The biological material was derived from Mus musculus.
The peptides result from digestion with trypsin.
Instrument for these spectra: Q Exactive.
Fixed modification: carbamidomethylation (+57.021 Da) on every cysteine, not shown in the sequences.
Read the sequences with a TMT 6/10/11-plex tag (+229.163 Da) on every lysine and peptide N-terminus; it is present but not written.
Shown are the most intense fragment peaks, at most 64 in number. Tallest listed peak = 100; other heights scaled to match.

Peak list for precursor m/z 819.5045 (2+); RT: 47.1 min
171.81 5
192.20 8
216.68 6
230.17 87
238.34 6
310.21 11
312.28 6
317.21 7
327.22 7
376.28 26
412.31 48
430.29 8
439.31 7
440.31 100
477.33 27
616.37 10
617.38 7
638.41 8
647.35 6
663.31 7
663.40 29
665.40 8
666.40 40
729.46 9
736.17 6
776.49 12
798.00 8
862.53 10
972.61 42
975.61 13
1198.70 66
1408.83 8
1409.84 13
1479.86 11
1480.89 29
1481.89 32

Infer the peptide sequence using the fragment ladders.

A precursor at m/z 819.5045 with charge 2+ means a neutral mass of 1636.994 Da.

y series, C-terminal end first, starting from the mass of water plus a proton (19.018):
y1 376.28: +357.26 = K(+229.16)
y2 477.33: +101.05 = T
y3 663.40: +186.07 = W
y4 776.49: +113.09 = L/I
y6 972.61: +196.12 = maybe P + V; order not shown
y8 1198.70: +226.09 = maybe E + P; order not shown
Taking the last y ion from MH+ leaves 439.30 = maybe L/I + P, after taking off the terminal +229.16; order not shown

Here is the b series, read from the N-terminus and starting from a proton (1.007):
b1 327.22: +326.21 = P with the terminal +229.16
b2 440.31: +113.09 = L/I
b4 666.40: +226.09 = maybe E + P; order not shown
b6 862.53: +196.13 = maybe P + V; order not shown
b7 975.61: +113.08 = L/I
Last b ion to MH+ minus water: 644.38 = an open gap

The steps fix PL{226.09}{196.13}LWTK, where a mass stands for residues that they leave open. L is written for L/I.

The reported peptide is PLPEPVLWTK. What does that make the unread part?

Gap 226.09 -> PE (226.095)
Gap 196.13 -> PV (196.121)
Peptide mass: 1636.996 Da (calculated).

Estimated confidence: very strong
Ions assigned: tag ion (230.17); int. PVL (310.21); b1 (327.22); y1 (376.28); a2 (412.31); b2 (440.31); y2 (477.33); a4 (638.41); y3 (663.40); b4 (666.40); y4 (776.49); b6 (862.53); y6 (972.61); b7 (975.61); y8 (1198.70)